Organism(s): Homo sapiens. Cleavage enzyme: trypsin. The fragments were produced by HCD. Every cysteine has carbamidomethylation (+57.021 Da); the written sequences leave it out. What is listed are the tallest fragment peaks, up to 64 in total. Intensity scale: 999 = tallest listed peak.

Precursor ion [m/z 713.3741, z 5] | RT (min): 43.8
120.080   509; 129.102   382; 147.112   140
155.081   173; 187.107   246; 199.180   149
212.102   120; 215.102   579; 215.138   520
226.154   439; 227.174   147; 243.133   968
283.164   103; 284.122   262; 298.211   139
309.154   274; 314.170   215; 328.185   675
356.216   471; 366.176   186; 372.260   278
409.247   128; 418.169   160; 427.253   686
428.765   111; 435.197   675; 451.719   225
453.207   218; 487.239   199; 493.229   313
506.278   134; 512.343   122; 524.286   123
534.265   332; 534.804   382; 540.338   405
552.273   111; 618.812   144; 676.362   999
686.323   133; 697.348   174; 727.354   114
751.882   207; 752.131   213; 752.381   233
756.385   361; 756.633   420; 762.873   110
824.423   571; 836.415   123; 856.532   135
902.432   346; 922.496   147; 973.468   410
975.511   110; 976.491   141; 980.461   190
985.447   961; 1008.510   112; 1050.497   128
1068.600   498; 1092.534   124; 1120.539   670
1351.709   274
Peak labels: 147.112 [y1], 372.260 [y3], 428.765 [y7²⁺], 1068.600 [y9], 534.804 [y9²⁺], 1351.709 [y12], 676.362 [y12²⁺], 824.423 [y22³⁺], 243.133 [b2], 356.216 [b3], 540.338 [b5], 129.102 [y1-H2O], 975.511 [b10-NH3], 215.138 [a2], 512.343 [a5], 284.122 [int PGE], 298.211 [int ILA], 309.154 [int PPN], 366.176 [int PPNG], 427.253 [int EILA], 453.207 [int PPNGS], 552.273 [int PPNGSV], 697.348 [int PDKELN], 120.080 [Imm-F]
Potential peptides:
- IEILAPPNGSVPGDRITFDAFPGEPDKELNPKK as its M+1 isotope 0.80
- IEILAPPN[Deamidated]GSVPGDRITFDAFPGEPDKELNPKK 0.10
The extra dalton could be deamidation or an isotope peak.
Protein match: Aminoacyl tRNA synthase complex-interacting multifunctional protein 1 (AIMP1, Q12904) | Location: 236-268 | Taxon: Homo sapiens